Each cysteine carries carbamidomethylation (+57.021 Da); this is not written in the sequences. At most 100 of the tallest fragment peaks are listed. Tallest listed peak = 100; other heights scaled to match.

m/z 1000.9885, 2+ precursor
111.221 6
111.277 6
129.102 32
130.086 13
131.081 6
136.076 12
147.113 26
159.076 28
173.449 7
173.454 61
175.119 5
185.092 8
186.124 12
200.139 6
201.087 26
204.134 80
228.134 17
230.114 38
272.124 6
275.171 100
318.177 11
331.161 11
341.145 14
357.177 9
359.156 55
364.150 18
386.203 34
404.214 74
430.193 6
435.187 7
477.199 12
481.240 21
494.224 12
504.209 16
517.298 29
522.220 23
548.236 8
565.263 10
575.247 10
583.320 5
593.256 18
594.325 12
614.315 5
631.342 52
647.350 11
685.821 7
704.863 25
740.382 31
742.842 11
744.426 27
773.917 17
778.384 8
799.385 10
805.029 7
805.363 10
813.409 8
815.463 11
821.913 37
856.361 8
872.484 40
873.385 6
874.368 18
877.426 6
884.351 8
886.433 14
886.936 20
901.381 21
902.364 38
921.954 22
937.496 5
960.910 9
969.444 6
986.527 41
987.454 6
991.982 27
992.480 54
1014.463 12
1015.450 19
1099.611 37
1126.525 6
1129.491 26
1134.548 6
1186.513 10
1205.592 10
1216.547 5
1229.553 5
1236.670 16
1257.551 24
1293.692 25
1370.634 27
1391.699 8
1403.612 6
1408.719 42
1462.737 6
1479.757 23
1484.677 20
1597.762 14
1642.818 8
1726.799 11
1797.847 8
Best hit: SAAEYAN[Deamidated]GHINGAINIEAGK
Match confidence: firm, 99%
Modified residues: deamidation on N7 | Elemental formula: C85H133N25O31 | Backbone bonds with an ion: 18 of 19 | Neutral mass: 1999.962 Da
Peak annotations: y1 (147.113), y2 (204.134), y3 (275.171), y4 (404.214), y5 (517.298), y6 (631.342), y7 (744.426), y8 (815.463), y9 (872.484), y10 (986.527), y11 (1099.611), y12 (1236.670), y13 (1293.692), y13(2+) (647.350), y14 (1408.719), y14(2+) (704.863), y15 (1479.757), y15(2+) (740.382), y16 (1642.818), y16(2+) (821.913), y17(2+) (886.433), y18(2+) (921.954), b2 (159.076), b3 (230.114), b4 (359.156), b5 (522.220), b6 (593.256), b9 (902.364), b10 (1015.450), b11 (1129.491), b12 (1186.513), b13 (1257.551), b14 (1370.634), b14(2+) (685.821), b15 (1484.677), b15(2+) (742.842), b16 (1597.762), b16(2+) (799.385), b17 (1726.799), b18 (1797.847), y1-H2O (129.102), y1-NH3 (130.086), y2-H2O (186.124), y4-H2O (386.203), y6-NH3 (614.315), y14-NH3 (1391.699), y15-NH3 (1462.737), y17-H2O(2+) (877.426), b4-H2O (341.145), b5-H2O (504.209), b6-H2O (575.247), b9-H2O (884.351), a2 (131.081), a4 (331.161), a5 (494.224), a6 (565.263), a9 (874.368), a10 (987.454), a13 (1229.553), precursor-H2O(2+) (991.982), precursor-NH3(2+) (992.480), int. IN-CO (200.139), int. AE (201.087), int. IN (228.134), int. AAE (272.124), int. NIE (357.177), int. AEY (364.150), int. AAEY (435.187), imm Y (136.076), y17(2+) 13C (886.936)

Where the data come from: The study's record names Sulfurospirillum multivorans and Sulfurospirillum cavolei NBRC 109482. Conditions of this sample: material: cells; extract: crude extract, short SDS gel cleanup. Cleavage enzyme: trypsin. Acquisition details: instrument Orbitrap Fusion, fragmentation HCD.